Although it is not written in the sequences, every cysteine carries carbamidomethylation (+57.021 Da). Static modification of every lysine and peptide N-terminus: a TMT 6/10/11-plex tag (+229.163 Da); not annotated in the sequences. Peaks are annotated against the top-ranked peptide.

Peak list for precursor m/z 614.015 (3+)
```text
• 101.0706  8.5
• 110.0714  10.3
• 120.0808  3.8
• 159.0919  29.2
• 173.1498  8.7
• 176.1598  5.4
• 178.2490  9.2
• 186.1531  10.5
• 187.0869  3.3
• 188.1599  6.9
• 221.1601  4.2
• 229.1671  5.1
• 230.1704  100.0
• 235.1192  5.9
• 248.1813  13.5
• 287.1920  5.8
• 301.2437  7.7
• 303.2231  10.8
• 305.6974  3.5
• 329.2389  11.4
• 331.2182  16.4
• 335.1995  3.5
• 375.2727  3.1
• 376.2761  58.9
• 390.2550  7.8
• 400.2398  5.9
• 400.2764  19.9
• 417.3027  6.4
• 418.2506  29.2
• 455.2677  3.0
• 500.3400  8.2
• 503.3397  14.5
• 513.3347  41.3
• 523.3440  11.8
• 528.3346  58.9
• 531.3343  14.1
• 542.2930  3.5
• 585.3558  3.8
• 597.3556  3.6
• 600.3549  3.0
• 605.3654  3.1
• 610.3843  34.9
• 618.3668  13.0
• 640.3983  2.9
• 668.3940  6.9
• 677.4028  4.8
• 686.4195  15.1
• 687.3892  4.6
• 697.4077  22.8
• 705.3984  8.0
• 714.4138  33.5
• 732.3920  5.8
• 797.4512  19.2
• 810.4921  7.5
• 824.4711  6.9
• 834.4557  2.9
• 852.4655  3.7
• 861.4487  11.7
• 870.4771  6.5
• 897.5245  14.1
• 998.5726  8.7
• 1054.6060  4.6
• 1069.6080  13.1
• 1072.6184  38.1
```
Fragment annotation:
y1: 376.2761
y2: 513.3347
y3: 610.3843
y3++: 305.6974
b1: 329.2389
b2: 400.2764
b3: 528.3346
b4: 714.4138
b5: 861.4487
b5-CH4SO: 797.4512
a1: 301.2437
a3: 500.3400
a4: 686.4195
immonium Q: 101.0706
immonium H: 110.0714
immonium W: 159.0919
cleaved tag: 230.1704
Top hit: VAQWM[Oxidation]IQQPHK
Estimated probability: 99%
PTMs: oxidation on M5
Formula: C78[13C]8H136N20[15N]2O20S
Monoisotopic mass: 1839.0231 Da
Explained intensity: 54%
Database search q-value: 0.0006
Protein match: Adenosine kinase (ADK, P55263)
Location: 89-99
Species: Homo sapiens

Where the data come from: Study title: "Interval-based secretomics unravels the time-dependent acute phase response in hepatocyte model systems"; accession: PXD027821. Organism: Homo sapiens. Sample details: material: secretome (cell culture supernatant). Proteins were cut into peptides with trypsin. Analysis was carried out on Q Exactive.